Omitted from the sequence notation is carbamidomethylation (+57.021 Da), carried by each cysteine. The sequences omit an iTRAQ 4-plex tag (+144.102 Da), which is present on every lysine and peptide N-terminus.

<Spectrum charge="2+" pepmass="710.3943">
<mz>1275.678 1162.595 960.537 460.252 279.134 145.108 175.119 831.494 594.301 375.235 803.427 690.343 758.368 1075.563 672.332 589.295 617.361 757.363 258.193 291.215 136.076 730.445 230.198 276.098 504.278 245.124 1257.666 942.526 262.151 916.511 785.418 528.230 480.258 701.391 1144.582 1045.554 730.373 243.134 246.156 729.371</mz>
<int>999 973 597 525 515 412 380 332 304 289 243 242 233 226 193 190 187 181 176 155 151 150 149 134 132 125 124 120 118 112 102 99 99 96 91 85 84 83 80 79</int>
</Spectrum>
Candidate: LSDETLLEISR, 99%
Modified residues: only the fixed ones; Calculated mass: 1418.7739 Da; Precursor mass error: +0.1 ppm; Intensity explained: 66%; Cleavages seen: 10 of 10; Protein match: Hexokinase-2 (Hk2, O08528); Protein positions: 31-41
Peak annotations:
y10+	1162.595
y8+	960.537
b3+	460.252
tag ion	145.108
y1+	175.119
y7+	831.494
y3+	375.235
b6+	803.427
b5+	690.343
y9+	1075.563
b5-H2O+	672.332
b4+	589.295
y5+	617.361
b1+	258.193
y6+	730.445
a1+	230.198
y4+	504.278
y2-NH3+	245.124
y8-H2O+	942.526
y2+	262.151
b7+	916.511
b6-H2O+	785.418
prec-H2O++	701.391
y10-H2O+	1144.582
b8+	1045.554
internal-LE	243.134

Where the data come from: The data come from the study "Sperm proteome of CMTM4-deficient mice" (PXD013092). Species sampled: Mus musculus. Sample details: material: sperm; itraq mix: Cmtm4 knockout and wild type. Proteins were cut into peptides with trypsin. The instrument used was Q Exactive.